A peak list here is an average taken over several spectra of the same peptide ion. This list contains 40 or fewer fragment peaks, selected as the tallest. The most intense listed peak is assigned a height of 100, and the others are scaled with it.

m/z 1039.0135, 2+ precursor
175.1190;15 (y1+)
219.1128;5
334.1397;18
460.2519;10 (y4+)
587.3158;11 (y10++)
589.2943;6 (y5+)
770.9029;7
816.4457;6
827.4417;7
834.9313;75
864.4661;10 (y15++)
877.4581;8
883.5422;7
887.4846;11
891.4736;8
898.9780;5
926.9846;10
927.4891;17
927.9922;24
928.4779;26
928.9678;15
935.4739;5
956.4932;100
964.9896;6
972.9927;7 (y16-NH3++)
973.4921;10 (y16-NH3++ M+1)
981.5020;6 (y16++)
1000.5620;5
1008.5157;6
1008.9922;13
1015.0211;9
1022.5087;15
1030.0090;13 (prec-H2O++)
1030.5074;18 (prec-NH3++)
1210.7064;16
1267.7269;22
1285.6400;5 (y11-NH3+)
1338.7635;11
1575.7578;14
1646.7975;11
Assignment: DW(triox)LQAIESVIREEGVER [strong, 90%]
Modifications: trioxidation on W2 | Explained intensity: 19% | Backbone bonds with an ion: 6 of 16 | Residues whose order the peaks leave open: L3-E7, S8-E12, G14-E16

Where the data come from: The sample was prepared from Escherichia coli. Precursor fragmentation: HCD.